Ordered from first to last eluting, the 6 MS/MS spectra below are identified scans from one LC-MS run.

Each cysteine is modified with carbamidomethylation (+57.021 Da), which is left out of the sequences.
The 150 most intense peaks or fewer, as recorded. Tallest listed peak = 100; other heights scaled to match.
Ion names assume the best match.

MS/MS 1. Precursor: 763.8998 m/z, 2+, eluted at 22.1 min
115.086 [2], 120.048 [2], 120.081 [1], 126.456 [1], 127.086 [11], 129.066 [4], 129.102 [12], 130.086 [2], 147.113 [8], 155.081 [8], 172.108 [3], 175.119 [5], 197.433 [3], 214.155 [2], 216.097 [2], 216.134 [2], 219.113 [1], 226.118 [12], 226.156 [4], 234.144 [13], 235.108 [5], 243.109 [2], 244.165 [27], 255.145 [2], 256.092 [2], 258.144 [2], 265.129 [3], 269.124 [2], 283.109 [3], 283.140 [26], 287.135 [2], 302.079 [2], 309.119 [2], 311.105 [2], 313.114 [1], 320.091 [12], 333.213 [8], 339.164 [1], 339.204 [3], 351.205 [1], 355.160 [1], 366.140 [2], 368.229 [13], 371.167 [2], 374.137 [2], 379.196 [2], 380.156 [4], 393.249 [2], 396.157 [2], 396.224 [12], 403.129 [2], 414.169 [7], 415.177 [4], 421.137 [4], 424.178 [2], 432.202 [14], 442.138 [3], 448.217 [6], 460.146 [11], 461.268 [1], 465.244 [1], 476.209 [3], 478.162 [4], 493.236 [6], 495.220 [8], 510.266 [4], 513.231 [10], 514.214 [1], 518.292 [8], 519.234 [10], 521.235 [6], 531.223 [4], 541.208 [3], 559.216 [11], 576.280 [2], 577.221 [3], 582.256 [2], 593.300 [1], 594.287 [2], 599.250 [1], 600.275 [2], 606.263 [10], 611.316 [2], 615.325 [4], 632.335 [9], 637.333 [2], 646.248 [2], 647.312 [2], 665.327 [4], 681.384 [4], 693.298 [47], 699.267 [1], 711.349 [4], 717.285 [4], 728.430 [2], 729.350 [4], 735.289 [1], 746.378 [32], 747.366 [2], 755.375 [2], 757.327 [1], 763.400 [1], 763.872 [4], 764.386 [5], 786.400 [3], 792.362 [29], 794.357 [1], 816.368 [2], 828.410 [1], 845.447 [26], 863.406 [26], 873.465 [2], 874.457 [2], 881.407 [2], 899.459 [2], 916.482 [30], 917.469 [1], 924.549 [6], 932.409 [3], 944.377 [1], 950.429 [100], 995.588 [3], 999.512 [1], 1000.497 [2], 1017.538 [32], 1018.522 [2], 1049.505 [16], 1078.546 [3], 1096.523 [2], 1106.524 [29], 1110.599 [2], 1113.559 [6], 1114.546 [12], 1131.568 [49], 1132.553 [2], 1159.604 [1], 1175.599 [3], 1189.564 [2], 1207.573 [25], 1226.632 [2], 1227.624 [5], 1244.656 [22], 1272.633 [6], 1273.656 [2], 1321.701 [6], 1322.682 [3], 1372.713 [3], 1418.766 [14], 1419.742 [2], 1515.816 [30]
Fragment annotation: 147.113 y1; 234.144 y2; 333.213 y3; 461.268 y4; 518.292 y5; 632.335 y6; 746.378 y7; 845.447 y8; 916.482 y9; 1017.538 y10; 1131.568 y11; 1244.656 y12; 1372.713 y13; 155.081 b2; 283.140 b3; 396.224 b4; 510.266 b5; 611.316 b6; 129.102 y1-H2O; 130.086 y1-NH3; 216.134 y2-H2O; 729.350 y7-NH3; 899.459 y9-NH3; 999.512 y10-H2O; 1000.497 y10-NH3; 1113.559 y11-H2O; 1114.546 y11-NH3; 1227.624 y12-NH3; 265.129 b3-H2O; 379.196 b4-NH3; 493.236 b5-NH3; 593.300 b6-H2O; 594.287 b6-NH3; 665.327 b7-NH3; 1049.505 b11-NH3; 127.086 a2; 255.145 a3; 368.229 a4; 269.124 internal NTA-H2O; 287.135 internal NTA; 339.204 internal PQL; 414.169 internal NNGQ
Interpretation: GPQLNTAVNNGQVSK [99%]
Modifications: none | Formula: C63H107N21O23 | Theoretical neutral mass: 1525.7849 Da | Matched intensity: 39% | Backbone bonds with an ion: 13 of 14 | Termini: one end was not made by the enzyme

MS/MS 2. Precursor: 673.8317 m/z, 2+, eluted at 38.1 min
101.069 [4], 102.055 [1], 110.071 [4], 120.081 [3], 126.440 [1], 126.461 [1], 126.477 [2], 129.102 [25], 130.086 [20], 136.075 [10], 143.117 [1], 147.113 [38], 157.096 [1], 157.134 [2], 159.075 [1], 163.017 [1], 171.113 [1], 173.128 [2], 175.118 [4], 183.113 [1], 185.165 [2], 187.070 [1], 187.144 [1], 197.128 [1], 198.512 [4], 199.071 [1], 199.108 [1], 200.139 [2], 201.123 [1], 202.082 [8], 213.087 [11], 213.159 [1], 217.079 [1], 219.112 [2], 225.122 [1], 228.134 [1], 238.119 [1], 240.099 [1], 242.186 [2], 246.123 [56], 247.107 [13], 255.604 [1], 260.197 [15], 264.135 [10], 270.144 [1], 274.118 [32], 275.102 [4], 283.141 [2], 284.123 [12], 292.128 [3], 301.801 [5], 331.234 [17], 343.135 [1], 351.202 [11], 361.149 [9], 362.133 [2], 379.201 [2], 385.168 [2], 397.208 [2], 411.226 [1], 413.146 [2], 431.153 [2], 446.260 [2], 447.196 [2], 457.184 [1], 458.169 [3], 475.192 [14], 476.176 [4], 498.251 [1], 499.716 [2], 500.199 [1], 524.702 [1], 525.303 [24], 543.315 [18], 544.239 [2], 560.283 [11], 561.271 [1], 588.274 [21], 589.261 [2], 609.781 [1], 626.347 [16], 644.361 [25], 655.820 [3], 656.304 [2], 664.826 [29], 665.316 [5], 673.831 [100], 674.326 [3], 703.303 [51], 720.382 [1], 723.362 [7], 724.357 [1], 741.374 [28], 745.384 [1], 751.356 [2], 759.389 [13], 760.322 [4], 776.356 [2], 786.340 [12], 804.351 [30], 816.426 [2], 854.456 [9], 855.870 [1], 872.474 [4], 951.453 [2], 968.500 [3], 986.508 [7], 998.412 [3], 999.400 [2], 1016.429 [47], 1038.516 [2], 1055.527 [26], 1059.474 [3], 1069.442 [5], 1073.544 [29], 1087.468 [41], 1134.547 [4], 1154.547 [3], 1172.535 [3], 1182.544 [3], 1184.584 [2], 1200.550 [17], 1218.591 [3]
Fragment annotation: 147.113 y1; 260.197 y2; 331.234 y3; 446.260 y4; 543.315 y5; 644.361 y6; 741.374 y7; 854.456 y8; 968.500 y9; 1055.527 y10; 1218.591 y11; 292.128 b2; 703.303 b6; 804.351 b7; 1016.429 b9; 1087.468 b10; 1200.550 b11; 129.102 y1-H2O; 130.086 y1-NH3; 242.186 y2-H2O; 525.303 y5-H2O; 626.347 y6-H2O; 723.362 y7-H2O; 724.357 y7-NH3; 1038.516 y10-NH3; 274.118 b2-H2O; 275.102 b2-NH3; 361.149 b3-H2O; 362.133 b3-NH3; 475.192 b4-H2O; 476.176 b4-NH3; 588.274 b5-H2O; 589.261 b5-NH3; 786.340 b7-H2O; 998.412 b9-H2O; 999.400 b9-NH3; 1182.544 b11-H2O; 101.069 a1; 264.135 a2; 776.356 a7; 1059.474 a10; 664.826 parent-H2O²⁺; 665.316 parent-NH3²⁺; 673.831 parent²⁺; 159.075 internal DA-CO; 171.113 internal TP-CO; 187.070 internal DA; 199.071 internal D(-18.01)T; 199.108 internal TP; 200.139 internal NI-CO; 202.082 internal SN; 213.087 internal PD; 228.134 internal NI; 284.123 internal PDA; 385.168 internal TPDA; 397.208 internal PDAL; 136.075 Imm-Y
Interpretation: QYSNID(-18.01)TPDALK [85%]
Modifications: dehydration on D6 | Formula: C59H91N15O21 | Theoretical neutral mass: 1345.6514 Da | Matched intensity: 75% | Backbone bonds with an ion: 11 of 11

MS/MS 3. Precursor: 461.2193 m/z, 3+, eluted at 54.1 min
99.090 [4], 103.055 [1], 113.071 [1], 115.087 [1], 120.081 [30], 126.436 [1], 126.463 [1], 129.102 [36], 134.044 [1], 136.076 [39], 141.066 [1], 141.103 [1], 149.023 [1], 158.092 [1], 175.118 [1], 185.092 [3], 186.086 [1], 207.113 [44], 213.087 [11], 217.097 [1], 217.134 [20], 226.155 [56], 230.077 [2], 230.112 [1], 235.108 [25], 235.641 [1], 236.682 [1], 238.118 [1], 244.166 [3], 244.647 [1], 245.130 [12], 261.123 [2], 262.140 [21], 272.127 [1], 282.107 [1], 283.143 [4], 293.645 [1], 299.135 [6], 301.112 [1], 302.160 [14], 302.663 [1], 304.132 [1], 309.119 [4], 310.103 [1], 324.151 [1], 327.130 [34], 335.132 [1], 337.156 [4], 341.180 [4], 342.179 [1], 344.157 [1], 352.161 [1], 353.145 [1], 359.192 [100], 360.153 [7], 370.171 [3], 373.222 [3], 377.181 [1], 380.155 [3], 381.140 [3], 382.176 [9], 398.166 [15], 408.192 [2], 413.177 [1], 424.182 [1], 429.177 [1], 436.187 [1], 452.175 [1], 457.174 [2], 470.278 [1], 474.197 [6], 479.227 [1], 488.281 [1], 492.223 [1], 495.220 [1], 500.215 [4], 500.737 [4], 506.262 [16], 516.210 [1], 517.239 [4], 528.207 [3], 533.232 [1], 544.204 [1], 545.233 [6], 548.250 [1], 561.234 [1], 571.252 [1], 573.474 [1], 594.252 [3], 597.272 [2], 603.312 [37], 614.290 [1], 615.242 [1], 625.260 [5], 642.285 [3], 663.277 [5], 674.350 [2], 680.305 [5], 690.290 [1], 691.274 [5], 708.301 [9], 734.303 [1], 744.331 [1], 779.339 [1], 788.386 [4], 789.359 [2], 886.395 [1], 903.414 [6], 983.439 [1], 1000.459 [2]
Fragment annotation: 134.044 y1; 262.140 y2; 359.192 y3; 506.262 y4; 603.312 y5; 302.160 y5²⁺; 674.350 y6; 788.386 y7; 903.414 y8; 1000.459 y9; 500.737 y9²⁺; 235.108 b2; 382.176 b3; 479.227 b4; 594.252 b5; 708.301 b6; 779.339 b7; 341.180 y3-H2O; 293.645 y5-NH3²⁺; 886.395 y8-NH3; 983.439 y9-NH3; 492.223 y9-NH3²⁺; 217.097 b2-H2O; 690.290 b6-H2O; 691.274 b6-NH3; 207.113 a2; 680.305 a6; 158.092 internal NA-CO; 185.092 internal PD-CO; 186.086 internal NA; 213.087 internal PD; 217.134 internal FP-CO; 226.155 internal PK; 230.077 internal DN; 245.130 internal FP; 301.112 internal DNA; 327.130 internal PDN; 342.179 internal PFP; 360.153 internal FPD; 373.222 internal FPK; 398.166 internal PDNA; 408.192 internal YFP; 470.278 internal PFPK; 474.197 internal FPDN; 495.220 internal PDNAP; 642.285 internal PDNAPF; 120.081 Imm-F; 136.076 Imm-Y; 302.663 y5²⁺ isotope
Interpretation: AYFPDNAPFPKD [99%]
Modifications: none | Formula: C66H88N14O19 | Theoretical neutral mass: 1380.6350 Da | Matched intensity: 80% | Backbone bonds with an ion: 10 of 11 | Termini: one end was not made by the enzyme

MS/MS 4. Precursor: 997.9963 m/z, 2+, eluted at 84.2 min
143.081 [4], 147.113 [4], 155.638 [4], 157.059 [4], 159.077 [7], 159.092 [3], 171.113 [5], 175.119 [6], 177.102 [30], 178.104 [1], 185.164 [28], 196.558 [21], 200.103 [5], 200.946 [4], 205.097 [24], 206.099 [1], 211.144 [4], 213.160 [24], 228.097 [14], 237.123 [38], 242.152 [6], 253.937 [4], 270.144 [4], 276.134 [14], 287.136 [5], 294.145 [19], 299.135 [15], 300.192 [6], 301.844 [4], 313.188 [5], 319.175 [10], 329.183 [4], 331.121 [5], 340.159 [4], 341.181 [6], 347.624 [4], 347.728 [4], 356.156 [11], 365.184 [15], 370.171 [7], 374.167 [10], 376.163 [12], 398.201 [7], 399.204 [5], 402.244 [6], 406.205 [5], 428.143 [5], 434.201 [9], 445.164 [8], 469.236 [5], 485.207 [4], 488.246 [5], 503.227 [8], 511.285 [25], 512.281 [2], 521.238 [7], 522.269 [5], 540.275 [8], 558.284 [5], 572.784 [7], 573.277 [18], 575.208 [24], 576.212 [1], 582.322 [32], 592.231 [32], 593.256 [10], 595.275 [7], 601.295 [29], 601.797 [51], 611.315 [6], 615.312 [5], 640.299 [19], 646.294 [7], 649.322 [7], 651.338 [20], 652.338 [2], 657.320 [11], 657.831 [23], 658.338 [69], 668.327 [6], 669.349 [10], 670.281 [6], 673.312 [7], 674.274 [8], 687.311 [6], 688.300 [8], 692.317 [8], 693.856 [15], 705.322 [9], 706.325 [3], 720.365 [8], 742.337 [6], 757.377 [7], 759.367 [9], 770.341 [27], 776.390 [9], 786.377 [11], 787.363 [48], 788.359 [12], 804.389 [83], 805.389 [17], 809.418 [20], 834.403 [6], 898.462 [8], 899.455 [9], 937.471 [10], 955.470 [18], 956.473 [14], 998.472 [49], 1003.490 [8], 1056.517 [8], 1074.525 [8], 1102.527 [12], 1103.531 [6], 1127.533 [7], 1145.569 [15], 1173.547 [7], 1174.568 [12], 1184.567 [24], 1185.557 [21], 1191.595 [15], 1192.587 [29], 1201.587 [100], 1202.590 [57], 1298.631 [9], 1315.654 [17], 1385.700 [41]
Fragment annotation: 237.123 y2; 294.145 y3; 365.184 y4; 1191.595 y14; 213.160 b2; 300.192 b3; 657.320 b6; 804.389 b7; 1201.587 b12; 1385.700 b14; 276.134 y3-H2O; 776.390 y9-H2O; 640.299 b6-NH3; 786.377 b7-H2O; 787.363 b7-NH3; 1127.533 b11-NH3; 1184.567 b12-NH3; 185.164 a2; 200.103 internal AAG; 242.152 internal AGL; 270.144 internal PTA; 287.136 internal SAAG; 313.188 internal AAGL; 329.183 internal GLAS; 341.181 internal PTAA; 376.163 internal NNF; 398.201 internal PTAAG; 445.164 internal SENN; 511.285 internal PTAAGL; 788.359 b7-NH3 isotope; 805.389 b7 isotope; 1202.590 b12 isotope
Interpretation: IVSENNFPTAAGLASSAAGFA [90%]
Modifications: none | Formula: C88H135N23O30 | Theoretical neutral mass: 1993.9745 Da | Matched intensity: 39% | Backbone bonds with an ion: 9 of 20 | Termini: one end was not made by the enzyme

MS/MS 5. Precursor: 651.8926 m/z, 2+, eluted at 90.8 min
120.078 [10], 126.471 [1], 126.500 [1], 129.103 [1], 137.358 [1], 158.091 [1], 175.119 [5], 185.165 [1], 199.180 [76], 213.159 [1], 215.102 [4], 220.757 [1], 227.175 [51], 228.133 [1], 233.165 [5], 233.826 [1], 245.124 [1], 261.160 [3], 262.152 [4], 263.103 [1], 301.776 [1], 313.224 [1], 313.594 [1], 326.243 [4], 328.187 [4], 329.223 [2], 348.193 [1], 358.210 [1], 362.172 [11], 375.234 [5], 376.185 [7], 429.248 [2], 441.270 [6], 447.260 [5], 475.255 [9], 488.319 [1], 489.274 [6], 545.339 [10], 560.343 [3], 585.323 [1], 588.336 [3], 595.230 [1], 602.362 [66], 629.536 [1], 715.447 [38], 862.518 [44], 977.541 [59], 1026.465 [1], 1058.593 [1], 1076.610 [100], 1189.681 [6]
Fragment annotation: 175.119 y1; 262.152 y2; 375.234 y3; 488.319 y4; 545.339 y5; 602.362 y6; 715.447 y7; 862.518 y8; 977.541 y9; 489.274 y9²⁺; 1076.610 y10; 227.175 b2; 326.243 b3; 441.270 b4; 588.336 b5; 158.091 y1-NH3; 245.124 y2-NH3; 358.210 y3-NH3; 1058.593 y10-H2O; 199.180 a2; 560.343 a5; 185.165 internal IV-CO; 213.159 internal IV; 215.102 internal VD; 228.133 internal IGG; 233.165 internal FI-CO; 261.160 internal FI; 263.103 internal DF; 328.187 internal IVD; 362.172 internal VDF; 376.185 internal DFI; 475.255 internal IVDF; 120.078 Imm-F
Interpretation: IIVDFIGGILSR [99%]
Modifications: none | Formula: C61H103N15O16 | Theoretical neutral mass: 1301.7707 Da | Matched intensity: 95% | Backbone bonds with an ion: 10 of 11 | Termini: one end was not made by the enzyme

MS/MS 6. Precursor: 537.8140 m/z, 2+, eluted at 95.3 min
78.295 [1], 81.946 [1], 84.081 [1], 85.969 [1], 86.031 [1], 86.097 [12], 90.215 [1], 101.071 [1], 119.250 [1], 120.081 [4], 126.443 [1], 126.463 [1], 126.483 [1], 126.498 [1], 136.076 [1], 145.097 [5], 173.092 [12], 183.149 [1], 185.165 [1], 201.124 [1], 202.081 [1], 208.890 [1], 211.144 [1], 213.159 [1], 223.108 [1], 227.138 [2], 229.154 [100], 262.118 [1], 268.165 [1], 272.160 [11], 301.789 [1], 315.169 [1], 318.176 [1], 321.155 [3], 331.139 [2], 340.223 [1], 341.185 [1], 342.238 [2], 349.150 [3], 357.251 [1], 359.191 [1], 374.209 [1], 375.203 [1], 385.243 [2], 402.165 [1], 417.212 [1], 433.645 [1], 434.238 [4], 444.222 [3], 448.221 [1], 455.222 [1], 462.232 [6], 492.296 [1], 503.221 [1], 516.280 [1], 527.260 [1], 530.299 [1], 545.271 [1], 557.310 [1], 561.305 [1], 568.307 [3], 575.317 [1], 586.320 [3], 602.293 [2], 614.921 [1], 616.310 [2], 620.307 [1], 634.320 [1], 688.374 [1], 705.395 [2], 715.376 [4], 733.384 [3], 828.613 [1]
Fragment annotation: 229.154 y2; 342.238 y3; 173.092 b2; 272.160 b3; 385.243 b4; 586.320 b7; 733.384 b8; 211.144 y2-H2O; 568.307 b7-H2O; 715.376 b8-H2O; 145.097 a2; 357.251 a4; 705.395 a8; 185.165 internal VL-CO; 201.124 internal LS; 202.081 internal SGG; 213.159 internal VL; 262.118 internal GGF; 349.150 internal SGGF; 375.203 internal GGFL; 86.097 Imm-L/I; 120.081 Imm-F
Interpretation: TAVLSGGFLPL [99%]
Modifications: none | Formula: C51H83N11O14 | Theoretical neutral mass: 1073.6121 Da | Matched intensity: 76% | Backbone bonds with an ion: 6 of 10 | Termini: one end was not made by the enzyme

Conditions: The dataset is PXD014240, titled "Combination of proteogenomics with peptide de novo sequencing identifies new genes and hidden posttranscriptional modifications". Biological source: Sordaria macrospora. Recorded for this sample: strain: R19027 (wild type); genotype: wild type; genome: PRJNA391581; material: mycelium; time: 7 days; medium: BMM liquid medium; method: trypsin digestion, pH 8. Cleaved with trypsin.